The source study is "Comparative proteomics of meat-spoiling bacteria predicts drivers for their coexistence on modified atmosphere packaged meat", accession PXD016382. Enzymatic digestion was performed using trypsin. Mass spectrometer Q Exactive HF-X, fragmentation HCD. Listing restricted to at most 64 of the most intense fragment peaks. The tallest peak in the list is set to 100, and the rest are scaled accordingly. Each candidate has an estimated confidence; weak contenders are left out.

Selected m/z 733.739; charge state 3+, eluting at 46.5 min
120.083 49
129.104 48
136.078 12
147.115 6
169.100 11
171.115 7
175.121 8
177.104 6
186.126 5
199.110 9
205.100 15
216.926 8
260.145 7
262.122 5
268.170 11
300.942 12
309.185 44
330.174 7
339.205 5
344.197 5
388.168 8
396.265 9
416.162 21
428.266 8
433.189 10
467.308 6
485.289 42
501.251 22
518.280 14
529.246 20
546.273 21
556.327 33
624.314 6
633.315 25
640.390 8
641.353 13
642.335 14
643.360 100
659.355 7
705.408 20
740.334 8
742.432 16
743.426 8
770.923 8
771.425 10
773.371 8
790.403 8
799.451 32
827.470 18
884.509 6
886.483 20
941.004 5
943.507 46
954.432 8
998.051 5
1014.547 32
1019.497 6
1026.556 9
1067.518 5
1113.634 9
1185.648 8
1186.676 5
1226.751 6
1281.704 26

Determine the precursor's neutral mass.
Multiplying (m/z − 1.00728) by 3 gives a neutral mass of 2198.195 Da.

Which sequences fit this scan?
FGGGNILMKPAVAGSGVSAGGPVR, 99%

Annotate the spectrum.
175.121 (y1) | 186.126 (y3^2) | 428.266 (y4) | 485.289 (y5) | 556.327 (y6) | 643.360 (y7) | 742.432 (y8) | 799.451 (y9) | 886.483 (y10) | 943.507 (y11) | 1014.547 (y12) | 1281.704 (y15) | 641.353 (y15^2) | 705.408 (y16^2) | 770.923 (y17^2) | 827.470 (y18^2) | 998.051 (y22^2) | 1026.556 (y23^2) | 205.100 (b2) | 262.122 (b3) | 433.189 (b5) | 546.273 (b6) | 659.355 (b7) | 790.403 (b8) | 1185.648 (b12) | 416.162 (b5-NH3) | 529.246 (b6-NH3) | 642.335 (b7-NH3) | 773.371 (b8-NH3) | 177.104 (a2) | 518.280 (a6) | 169.100 (int PA) | 171.115 (int AV) | 260.145 (int MK) | 268.170 (int PAV) | 339.205 (int PAVA) | 396.265 (int KPAV) | 120.083 (F immonium) | 771.425 (y17^2 13C)

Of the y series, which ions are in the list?
y1, y3, y4, y5, y6, y7, y8, y9, y10, y11, y12, y15, y16, y17, y18, y22 and y23.

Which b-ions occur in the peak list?
b2, b3, b5, b6, b7, b8 and b12.

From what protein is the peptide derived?
Small ribosomal subunit protein uS5 (rpsE, A0A2R7ZUI9, Carnobacterium divergens), residues 89 to 112; the same sequence is also encoded elsewhere (other genes: 1).